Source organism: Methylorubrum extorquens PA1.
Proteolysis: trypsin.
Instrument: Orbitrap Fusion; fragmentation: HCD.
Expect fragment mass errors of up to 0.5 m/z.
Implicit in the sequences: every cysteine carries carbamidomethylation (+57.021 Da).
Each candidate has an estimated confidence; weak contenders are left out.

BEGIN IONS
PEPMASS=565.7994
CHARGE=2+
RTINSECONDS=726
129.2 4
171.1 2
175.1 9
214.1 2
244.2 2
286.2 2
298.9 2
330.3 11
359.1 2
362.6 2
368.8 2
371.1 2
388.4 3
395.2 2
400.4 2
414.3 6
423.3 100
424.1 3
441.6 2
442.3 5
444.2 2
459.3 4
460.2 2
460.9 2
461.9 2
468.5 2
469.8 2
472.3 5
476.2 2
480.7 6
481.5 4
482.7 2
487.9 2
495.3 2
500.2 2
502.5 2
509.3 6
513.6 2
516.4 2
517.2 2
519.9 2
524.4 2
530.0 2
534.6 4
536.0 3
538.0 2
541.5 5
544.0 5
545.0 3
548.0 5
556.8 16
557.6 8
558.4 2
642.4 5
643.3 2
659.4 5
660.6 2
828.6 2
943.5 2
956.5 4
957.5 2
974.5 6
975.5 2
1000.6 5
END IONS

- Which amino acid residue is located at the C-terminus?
  R, that is, arginine.

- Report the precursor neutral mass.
  Computed: 1129.584 Da. Method: (m/z − 1.00728) × 2.

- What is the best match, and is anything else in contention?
  IGDGETVAGRR - 0.99

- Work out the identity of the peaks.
  - 175.1: y1
- 330.3: y6++
- 388.4: y3
- 423.3: y8++
- 442.3: y4-NH3
- 459.3: y4
- 460.2: y4 isotope
- 472.3: b5
- 480.7: y9++
- 509.3: y10++
- 556.8: p-H2O++
- 557.6: p-NH3++
- 642.4: y6-NH3
- 643.3: y6-NH3 isotope
- 659.4: y6
- 943.5: y9-NH3
- 956.5: b10
- 957.5: b10 isotope
- 1000.6: y10-NH3

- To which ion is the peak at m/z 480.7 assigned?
  The signal at m/z 480.7 corresponds to y9++, namely the last 9 residues (DGETVAGRR), charge 2+.

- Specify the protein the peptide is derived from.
  Trehalose 6-phosphate phosphatase (otsB, A0AAX3WDP8), residues 213 to 223 (shared; other genes: 2).

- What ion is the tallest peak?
  m/z 423.3 = y8++; the last 8 residues (GETVAGRR), charge 2+.

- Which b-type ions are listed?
  b5 and b10.